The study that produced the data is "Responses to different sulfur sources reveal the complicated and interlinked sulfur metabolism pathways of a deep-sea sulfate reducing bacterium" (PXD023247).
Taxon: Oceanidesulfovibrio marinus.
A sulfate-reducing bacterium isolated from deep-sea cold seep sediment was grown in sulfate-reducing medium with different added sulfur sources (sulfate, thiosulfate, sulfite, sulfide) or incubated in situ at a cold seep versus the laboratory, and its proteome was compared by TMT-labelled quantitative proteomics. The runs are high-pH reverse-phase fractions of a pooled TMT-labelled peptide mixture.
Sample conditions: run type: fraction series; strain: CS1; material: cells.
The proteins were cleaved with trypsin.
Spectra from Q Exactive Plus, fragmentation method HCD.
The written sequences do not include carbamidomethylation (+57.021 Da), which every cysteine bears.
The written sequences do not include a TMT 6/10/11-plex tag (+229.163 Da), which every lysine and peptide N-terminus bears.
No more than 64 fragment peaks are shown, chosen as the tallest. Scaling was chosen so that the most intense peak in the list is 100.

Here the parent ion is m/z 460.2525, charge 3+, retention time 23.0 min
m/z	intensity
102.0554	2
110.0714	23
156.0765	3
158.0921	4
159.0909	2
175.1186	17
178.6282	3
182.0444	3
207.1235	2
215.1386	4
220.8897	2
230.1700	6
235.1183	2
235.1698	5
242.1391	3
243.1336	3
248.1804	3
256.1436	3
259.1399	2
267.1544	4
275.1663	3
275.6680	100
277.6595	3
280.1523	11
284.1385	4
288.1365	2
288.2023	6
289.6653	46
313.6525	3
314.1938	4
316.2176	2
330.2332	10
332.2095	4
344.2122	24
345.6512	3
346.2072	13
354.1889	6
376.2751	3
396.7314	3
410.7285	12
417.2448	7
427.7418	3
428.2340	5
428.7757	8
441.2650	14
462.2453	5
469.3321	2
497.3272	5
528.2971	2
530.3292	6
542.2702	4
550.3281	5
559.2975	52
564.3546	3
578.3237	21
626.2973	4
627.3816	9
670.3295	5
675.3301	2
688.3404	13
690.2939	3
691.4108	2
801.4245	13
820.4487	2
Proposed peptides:
1. NPHLEPWTR (prob. 0.99)
PTMs: only the fixed ones
Molecular formula: C60[13C]4H96N17[15N]O16
Calculated monoisotopic mass: 1377.7356 Da
Precursor mass error: +0.0 ppm
Cleavages seen: 7 of 8
Neutral mass: 1377.736 Da
Assignments: 175.1186 -> y1, 462.2453 -> y3, 559.2975 -> y4, 280.1523 -> y4²⁺, 688.3404 -> y5, 801.4245 -> y6, 344.2122 -> b1, 441.2650 -> b2, 578.3237 -> b3, 289.6653 -> b3²⁺, 691.4108 -> b4, 346.2072 -> b4²⁺, 820.4487 -> b5, 410.7285 -> b5²⁺, 158.0921 -> y1-NH3, 259.1399 -> y2-NH3, 542.2702 -> y4-NH3, 670.3295 -> y5-H2O, 316.2176 -> a1, 550.3281 -> a3, 207.1235 -> internal PH-CO, 215.1386 -> internal LE-CO, 235.1183 -> internal PH, 243.1336 -> internal LE, 256.1436 -> internal PW-CO, 284.1385 -> internal PW, 102.0554 -> immonium E, 110.0714 -> immonium H, 159.0909 -> immonium W, 230.1700 -> intact tag